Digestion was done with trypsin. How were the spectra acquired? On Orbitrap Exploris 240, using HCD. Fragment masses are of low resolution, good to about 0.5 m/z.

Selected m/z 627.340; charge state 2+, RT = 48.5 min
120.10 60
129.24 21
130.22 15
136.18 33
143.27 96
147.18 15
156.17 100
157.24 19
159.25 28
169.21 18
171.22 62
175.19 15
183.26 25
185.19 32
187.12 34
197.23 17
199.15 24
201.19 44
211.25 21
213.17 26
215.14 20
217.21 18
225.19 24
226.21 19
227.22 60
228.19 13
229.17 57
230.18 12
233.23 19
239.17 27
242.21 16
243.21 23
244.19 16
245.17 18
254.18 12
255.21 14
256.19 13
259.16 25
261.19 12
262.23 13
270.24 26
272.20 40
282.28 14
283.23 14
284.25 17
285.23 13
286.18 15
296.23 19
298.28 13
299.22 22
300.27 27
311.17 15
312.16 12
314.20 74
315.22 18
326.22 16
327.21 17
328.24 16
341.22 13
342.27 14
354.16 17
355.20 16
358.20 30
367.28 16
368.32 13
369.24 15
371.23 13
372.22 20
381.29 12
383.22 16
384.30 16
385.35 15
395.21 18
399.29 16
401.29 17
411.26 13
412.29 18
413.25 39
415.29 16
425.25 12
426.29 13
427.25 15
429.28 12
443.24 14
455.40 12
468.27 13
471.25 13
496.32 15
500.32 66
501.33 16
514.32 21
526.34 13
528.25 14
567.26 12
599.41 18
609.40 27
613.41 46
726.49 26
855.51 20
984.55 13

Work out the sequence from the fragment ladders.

Given a precursor m/z of 627.340 and a charge of 2+, the neutral mass equals 1252.665 Da.

y series (read from the C-terminus; start 19.018, water plus a proton):
y1 156.17: +137.15 = H
y2 227.22: +71.05 = A
y3 314.20: +86.98 = S
y4 413.25: +99.05 = V
y5 500.32: +87.07 = S
y6 613.41: +113.09 = L/I
y7 726.49: +113.08 = L/I
y8 855.51: +129.02 = E
y9 984.55: +129.04 = E
From the last y ion to the intact peptide (MH+): 269.12 = possibly L/I + R (order not shown)

For the b series, read from the N-terminus and start from a proton (1.007):
b2 171.22: +170.21 = possibly A + V, or G + L/I (order not shown)
b3 270.24: +99.02 = V
b4 399.29: +129.05 = E
b5 528.25: +128.96 = E

So far the sequence reads [170.21]VEELLSVSAH, with masses in place of the unread parts. L = Leu or Ile.

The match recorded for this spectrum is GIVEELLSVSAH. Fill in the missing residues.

GI weighs 170.106, for the gap of 170.21.
Peptide mass: 1252.666 Da (calculated).

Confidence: 0.99
Fragment annotation:
m/z 143.27: a(2)+
m/z 156.17: y(1)+
m/z 171.22: b(2)+
m/z 227.22: y(2)+
m/z 242.21: a(3)+
m/z 270.24: b(3)+
m/z 296.23: y(3)-H2O+
m/z 314.20: y(3)+
m/z 381.29: b(4)-H2O+
m/z 399.29: b(4)+
m/z 413.25: y(4)+
m/z 500.32: y(5)+
m/z 501.33: y(5)+ iso1
m/z 528.25: b(5)+
m/z 613.41: y(6)+
m/z 726.49: y(7)+
m/z 855.51: y(8)+
m/z 984.55: y(9)+